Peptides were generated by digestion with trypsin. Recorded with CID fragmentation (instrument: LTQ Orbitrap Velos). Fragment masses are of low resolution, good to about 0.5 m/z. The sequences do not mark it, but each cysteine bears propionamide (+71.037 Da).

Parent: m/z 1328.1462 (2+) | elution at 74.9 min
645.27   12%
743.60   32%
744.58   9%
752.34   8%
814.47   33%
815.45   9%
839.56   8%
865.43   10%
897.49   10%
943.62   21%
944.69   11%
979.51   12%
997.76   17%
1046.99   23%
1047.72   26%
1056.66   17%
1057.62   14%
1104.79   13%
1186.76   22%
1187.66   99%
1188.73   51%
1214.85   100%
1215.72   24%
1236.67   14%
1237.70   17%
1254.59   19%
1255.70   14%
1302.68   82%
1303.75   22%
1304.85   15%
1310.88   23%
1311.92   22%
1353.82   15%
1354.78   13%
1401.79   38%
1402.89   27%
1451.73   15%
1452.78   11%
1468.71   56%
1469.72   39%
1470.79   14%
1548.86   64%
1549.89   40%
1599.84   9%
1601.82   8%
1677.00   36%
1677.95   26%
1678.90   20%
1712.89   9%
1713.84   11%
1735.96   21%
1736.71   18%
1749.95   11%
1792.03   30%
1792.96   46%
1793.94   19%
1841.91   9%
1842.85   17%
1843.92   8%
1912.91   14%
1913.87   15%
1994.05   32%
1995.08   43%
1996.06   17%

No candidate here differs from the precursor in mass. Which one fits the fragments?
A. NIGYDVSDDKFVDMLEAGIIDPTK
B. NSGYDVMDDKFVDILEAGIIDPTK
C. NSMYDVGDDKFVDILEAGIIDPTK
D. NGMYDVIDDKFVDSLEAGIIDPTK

A = NIGYDVSDDKFVDMLEAGIIDPTK.

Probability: 99%
Labelled peaks:
| m/z | ion |
|---|---|
| 645.27 | b6-NH3 |
| 743.60 | y7 |
| 744.58 | y7 13C |
| 814.47 | y8 |
| 815.45 | y8 13C |
| 943.62 | y9 |
| 944.69 | y9 13C |
| 979.51 | b9 |
| 997.76 | y18++ |
| 1046.99 | y19++ |
| 1056.66 | y10 |
| 1057.62 | y10 13C |
| 1104.79 | y20++ |
| 1187.66 | y11 |
| 1188.73 | y11 13C |
| 1214.85 | y22++ |
| 1236.67 | b11-H2O |
| 1237.70 | b11-NH3 |
| 1254.59 | b11 |
| 1255.70 | b11 13C |
| 1302.68 | y12 |
| 1303.75 | y12 13C |
| 1353.82 | b12 |
| 1354.78 | b12 13C |
| 1401.79 | y13 |
| 1402.89 | y13 13C |
| 1451.73 | b13-NH3 |
| 1452.78 | b13-NH3 13C |
| 1468.71 | b13 |
| 1469.72 | b13 13C |
| 1548.86 | y14 |
| 1549.89 | y14 13C |
| 1599.84 | b14 |
| 1677.00 | y15 |
| 1677.95 | y15 13C |
| 1712.89 | b15 |
| 1713.84 | b15 13C |
| 1792.03 | y16 |
| 1841.91 | b16 |
| 1912.91 | b17 |
| 1913.87 | b17 13C |
| 1994.05 | y18 |
| 1995.08 | y18 13C |